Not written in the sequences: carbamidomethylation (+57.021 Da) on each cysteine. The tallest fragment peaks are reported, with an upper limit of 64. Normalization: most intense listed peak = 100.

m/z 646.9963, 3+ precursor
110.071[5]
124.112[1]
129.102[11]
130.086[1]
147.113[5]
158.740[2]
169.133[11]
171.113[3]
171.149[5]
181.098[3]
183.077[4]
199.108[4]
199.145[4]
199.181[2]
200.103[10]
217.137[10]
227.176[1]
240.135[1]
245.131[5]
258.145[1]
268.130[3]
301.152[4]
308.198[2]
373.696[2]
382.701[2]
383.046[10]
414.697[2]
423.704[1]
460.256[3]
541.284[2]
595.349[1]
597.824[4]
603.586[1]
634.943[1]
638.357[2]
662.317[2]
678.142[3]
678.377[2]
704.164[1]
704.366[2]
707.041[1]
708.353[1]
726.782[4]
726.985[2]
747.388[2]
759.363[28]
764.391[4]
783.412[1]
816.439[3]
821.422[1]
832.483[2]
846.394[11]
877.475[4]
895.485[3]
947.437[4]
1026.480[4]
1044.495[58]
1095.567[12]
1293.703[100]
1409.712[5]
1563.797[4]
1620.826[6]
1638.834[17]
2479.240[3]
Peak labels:
m/z 460.256: y4
m/z 662.317: y6 +SD
m/z 759.363: y7 +P
m/z 846.394: y8 +S
m/z 423.704: y8^2
m/z 947.437: y9 +T
m/z 1044.495: y10 +P
m/z 1638.834: y16
m/z 200.103: b2 +AQ
m/z 301.152: b3 +T
m/z 895.485: b9
m/z 414.697: y8-H2O^2
m/z 1026.480: y10-H2O
m/z 1620.826: y16-H2O
m/z 183.077: b2-NH3
m/z 764.391: b8-H2O
m/z 877.475: b9-H2O
m/z 308.198: internal-PPI
m/z 595.349: internal-PPISSL
Interpretation: AQTPPISSLPTSPSDEVGR
Certainty: 90%
Molecular formula: C82H135N23O31 | Mass error: -1.2 ppm | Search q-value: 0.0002 | From protein: Probable E3 ubiquitin-protein ligase HERC1 (HERC1, Q15751) | Residues: 2699-2717 | Residues whose order the peaks leave open: A1-Q2, P4-L9, S14-D15, E16-R19

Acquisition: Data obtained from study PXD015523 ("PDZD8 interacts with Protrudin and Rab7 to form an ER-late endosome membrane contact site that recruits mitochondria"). Taxon: Homo sapiens. Recorded for this sample: strain: HCT116; material: cells; treatment: DSP crosslinking; extract: immunoprecipitation, on-bead tryptic digest. The sample was digested using trypsin. The measurements were made on Q Exactive Plus. Fragments with a clear isotope pattern were recalculated as singly charged ions.